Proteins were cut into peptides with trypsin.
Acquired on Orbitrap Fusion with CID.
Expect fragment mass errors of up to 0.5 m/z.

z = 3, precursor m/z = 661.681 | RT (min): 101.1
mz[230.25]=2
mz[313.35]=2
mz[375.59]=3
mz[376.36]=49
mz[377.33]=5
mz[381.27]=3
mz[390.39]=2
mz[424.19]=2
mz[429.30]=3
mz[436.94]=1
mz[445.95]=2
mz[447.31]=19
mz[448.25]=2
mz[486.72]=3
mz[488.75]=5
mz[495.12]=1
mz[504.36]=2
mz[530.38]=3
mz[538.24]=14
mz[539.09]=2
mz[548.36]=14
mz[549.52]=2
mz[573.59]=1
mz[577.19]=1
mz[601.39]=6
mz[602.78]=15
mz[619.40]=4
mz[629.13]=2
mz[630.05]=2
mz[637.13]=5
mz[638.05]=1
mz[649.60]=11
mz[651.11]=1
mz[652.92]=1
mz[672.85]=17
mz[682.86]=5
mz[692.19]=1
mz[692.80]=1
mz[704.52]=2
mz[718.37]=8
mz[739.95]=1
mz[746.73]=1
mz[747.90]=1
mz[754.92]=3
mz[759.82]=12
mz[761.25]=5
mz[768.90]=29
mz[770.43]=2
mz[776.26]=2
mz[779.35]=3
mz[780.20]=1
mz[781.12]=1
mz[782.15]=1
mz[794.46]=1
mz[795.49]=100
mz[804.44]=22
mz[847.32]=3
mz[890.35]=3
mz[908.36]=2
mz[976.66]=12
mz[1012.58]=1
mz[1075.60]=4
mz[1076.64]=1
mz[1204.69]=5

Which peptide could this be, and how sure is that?
[TMT6plex]-GQVDFAEVEC[Carbamidomethyl]ATAK[TMT6plex]
Confidence: confident, 99%
Other contenders: n/a

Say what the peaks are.
376.36	y1
377.33	y1+i
390.39	y5(2+)
429.30	y2-18
447.31	y2
448.25	y2+i
488.75	b7(2+)
530.38	y3-18
538.24	b8(2+)
548.36	y3
549.52	y3+i
602.78	b9(2+)
619.40	y4
682.86	b10(2+)
718.37	b11(2+)
759.82	b12-18(2+)
768.90	b12(2+)
779.35	y5
780.20	y5+i
795.49	b13-18(2+)
804.44	b13(2+)
847.32	b6
908.36	y6
976.66	b7
1075.60	b8
1076.64	b8+i
1204.69	b9

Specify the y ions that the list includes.
y1, y2, y3, y4, y5 and y6.

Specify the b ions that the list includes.
b6, b7, b8, b9, b10, b11, b12 and b13.

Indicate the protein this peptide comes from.
Thioredoxin domain-containing protein (PAPYR_4644, A0ABQ8UM47), residues 585 to 598.